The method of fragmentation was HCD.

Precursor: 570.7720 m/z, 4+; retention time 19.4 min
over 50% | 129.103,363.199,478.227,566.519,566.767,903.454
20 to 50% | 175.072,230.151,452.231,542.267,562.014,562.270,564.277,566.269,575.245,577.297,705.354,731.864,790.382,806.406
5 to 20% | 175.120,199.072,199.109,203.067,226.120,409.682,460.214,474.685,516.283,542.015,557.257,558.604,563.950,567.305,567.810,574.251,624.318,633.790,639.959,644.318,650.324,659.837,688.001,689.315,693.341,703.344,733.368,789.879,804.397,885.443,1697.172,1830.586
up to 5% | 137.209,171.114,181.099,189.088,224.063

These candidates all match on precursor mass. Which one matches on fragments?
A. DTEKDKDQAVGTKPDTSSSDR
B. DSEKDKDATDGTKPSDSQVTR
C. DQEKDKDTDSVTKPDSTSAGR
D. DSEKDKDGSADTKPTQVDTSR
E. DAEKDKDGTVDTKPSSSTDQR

D; DSEKDKDGSADTKPTQVDTSR. b and y ions matched in the spectrum: 1 for A, 7 for B, 2 for C, 19 for D and 1 for E.

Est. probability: 99%
Matched peaks:
y1: 175.120
y3: 363.199
y4: 478.227
y5: 577.297
y6: 705.354
y7: 806.406
y8: 903.454
y8++: 452.231
y9++: 516.283
y11++: 624.318
y12++: 659.837
y13++: 703.344
y14++: 731.864
y18+++: 650.324
y19+++: 693.341
y20++++: 542.015
b2: 203.067
b7++: 409.682
b13++: 689.315
b18+++: 639.959
y4-H2O: 460.214
y8-H2O: 885.443
a2: 175.072
prec-H2O++++: 566.269
prec-NH3++++: 566.519
internal PT-CO: 171.114
internal PT-H2O: 181.099
internal TS: 189.088
internal PT: 199.109
internal TK: 230.151
y20++++ iso1: 542.267
prec-NH3++++ iso1: 566.767